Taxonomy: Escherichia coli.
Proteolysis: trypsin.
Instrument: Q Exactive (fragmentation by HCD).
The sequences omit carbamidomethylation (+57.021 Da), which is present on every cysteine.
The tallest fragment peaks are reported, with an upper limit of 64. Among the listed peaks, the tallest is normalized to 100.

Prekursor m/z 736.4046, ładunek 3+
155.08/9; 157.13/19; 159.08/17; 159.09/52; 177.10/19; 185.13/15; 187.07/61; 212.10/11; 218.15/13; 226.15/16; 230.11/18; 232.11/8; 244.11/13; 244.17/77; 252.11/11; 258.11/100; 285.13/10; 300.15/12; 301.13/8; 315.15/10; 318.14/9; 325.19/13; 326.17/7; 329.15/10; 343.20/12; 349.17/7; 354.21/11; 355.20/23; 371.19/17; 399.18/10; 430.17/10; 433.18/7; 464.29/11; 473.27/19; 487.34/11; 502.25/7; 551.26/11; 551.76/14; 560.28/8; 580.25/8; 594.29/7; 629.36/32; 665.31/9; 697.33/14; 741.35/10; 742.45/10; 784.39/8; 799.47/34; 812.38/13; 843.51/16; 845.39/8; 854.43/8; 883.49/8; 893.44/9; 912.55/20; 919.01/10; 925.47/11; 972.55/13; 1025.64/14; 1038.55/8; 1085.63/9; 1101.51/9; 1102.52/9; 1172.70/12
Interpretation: ADALAGWVNHFLLGLGVTQPK, confident, 99%
Mods: none; Formula: C103H159N27O27; Mass error: +0.9 ppm; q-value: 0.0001; From protein: UPF0149 protein YgfB (ygfB, P0A8C6); Protein positions: 102-122; Precursor neutral mass: 2206.192 Da
Labelled peaks:
* 244.17 = y2
* 473.27 = y4
* 629.36 = y6
* 742.45 = y7
* 799.47 = y8
* 912.55 = y9
* 1025.64 = y10
* 1172.70 = y11
* 883.49 = y16(2+)
* 919.01 = y17(2+)
* 187.07 = b2
* 258.11 = b3
* 371.19 = b4
* 226.15 = y2-H2O
* 354.21 = y3-H2O
* 355.20 = y3-NH3
* 159.08 = a2
* 230.11 = a3
* 343.20 = a4
* 157.13 = internal AL-CO
* 185.13 = internal AL
* 244.11 = internal GW
* 252.11 = internal NH
* 285.13 = internal HF
* 300.15 = internal DAL
* 315.15 = internal AGW
* 399.18 = internal NHF
* 159.09 = imm(W)